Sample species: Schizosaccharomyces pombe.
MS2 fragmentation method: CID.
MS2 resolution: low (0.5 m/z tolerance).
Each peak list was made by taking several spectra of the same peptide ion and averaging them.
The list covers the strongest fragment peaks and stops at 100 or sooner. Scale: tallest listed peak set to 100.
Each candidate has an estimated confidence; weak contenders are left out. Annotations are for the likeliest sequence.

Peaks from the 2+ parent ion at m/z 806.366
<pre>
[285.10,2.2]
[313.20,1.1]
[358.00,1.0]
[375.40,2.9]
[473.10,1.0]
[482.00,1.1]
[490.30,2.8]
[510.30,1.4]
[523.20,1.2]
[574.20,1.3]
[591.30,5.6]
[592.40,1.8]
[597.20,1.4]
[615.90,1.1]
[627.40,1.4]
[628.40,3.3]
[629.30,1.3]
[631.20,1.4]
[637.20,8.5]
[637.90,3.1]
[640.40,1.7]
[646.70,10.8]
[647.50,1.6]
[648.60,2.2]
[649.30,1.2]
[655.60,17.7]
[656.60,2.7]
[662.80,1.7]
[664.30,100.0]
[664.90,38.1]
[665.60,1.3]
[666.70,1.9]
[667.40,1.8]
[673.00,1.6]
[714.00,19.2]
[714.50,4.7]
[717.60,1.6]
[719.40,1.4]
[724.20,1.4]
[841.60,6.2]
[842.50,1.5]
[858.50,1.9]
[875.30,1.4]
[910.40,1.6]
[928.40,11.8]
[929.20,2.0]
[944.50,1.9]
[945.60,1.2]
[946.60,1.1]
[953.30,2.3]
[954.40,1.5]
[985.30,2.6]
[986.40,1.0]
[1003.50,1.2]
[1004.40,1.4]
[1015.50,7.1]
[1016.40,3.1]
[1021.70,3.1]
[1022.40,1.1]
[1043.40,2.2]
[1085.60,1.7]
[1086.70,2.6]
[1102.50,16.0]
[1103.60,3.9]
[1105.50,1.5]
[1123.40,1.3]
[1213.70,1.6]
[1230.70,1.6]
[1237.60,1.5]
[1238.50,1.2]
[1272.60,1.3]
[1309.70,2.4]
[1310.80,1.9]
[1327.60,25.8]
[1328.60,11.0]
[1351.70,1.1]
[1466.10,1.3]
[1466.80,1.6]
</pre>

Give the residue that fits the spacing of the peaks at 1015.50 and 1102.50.
Measured gap 87.00 versus residue mass 87.03: a match to serine (S).

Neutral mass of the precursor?
(m/z − 1.00728) × 2 = 1610.717 Da.

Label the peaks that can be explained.
375.40,y3
490.30,y4
591.30,y5
928.40,y8
1015.50,y9
1102.50,y10
1327.60,y12
664.30,y12++
714.00,y13++
285.10,b3
1021.70,b10
1309.70,y12-H2O
655.60,y12-H2O++
592.40,y5 13C
1016.40,y9 13C
1103.60,y10 13C
1310.80,y12-H2O 13C
1328.60,y12 13C

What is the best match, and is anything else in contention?
1. ANVPQSSSSYTDNNK - 99%

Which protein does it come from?
TBC domain-containing protein C1952.17c (SPAC1952.17c, Q9URY3), residues 495 to 509.

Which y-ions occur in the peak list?
y3, y4, y5, y8, y9, y10, y12 and y13.